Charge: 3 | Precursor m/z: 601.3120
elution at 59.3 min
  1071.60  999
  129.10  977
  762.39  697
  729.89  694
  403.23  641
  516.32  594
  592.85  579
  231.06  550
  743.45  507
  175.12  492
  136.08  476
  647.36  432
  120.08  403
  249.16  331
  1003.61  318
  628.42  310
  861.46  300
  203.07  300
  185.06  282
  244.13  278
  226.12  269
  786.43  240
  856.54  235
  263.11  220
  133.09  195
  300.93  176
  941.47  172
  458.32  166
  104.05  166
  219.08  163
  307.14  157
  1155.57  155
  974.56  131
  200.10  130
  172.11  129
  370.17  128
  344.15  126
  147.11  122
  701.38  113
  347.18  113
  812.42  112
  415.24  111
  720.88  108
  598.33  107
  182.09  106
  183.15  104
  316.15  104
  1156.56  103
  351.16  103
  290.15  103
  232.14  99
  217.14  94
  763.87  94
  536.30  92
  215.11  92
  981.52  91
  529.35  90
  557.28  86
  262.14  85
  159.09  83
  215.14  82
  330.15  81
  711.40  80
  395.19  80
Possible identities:
- DDLGSDKPIVDMILDR, probability 99%
Mass error: +11.9 ppm; Intensity explained: 47%; Observed mass: 1800.914 Da; Stretches of unproven order: S5-K7, P8-I9
Peak assignments:
104.05 → immonium M
175.12 → y1+
203.07 → a2+
215.11 → int. VD
231.06 → b2+
244.13 → int. DK
290.15 → y2+
316.15 → a3+
344.15 → b3+
403.23 → y3+
516.32 → y4+
536.30 → y9++
647.36 → y5+
701.38 → y12++
720.88 → y13-H2O++
729.89 → y13++
762.39 → y6+
786.43 → y14++
861.46 → y7+
941.47 → b9+
1071.60 → y9+
1155.57 → b11+
Likely co-fragmented peptide: QAFIDGILLGR, 2+, precursor 601.86. Ions: b2+ 200.10, y2+ 232.14, b3+ 347.18, y4+ 458.32, y6+ 628.42, y7+ 743.45, y8+ 856.54, y9+ 1003.61

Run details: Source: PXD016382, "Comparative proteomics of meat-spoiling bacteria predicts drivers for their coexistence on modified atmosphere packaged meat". Recorded for this sample: material: bacterial cells; medium: meat simulation medium; time: exponential growth phase. enzyme=trypsin. The measurements used Q Exactive HF-X as the mass spectrometer and HCD for fragmentation.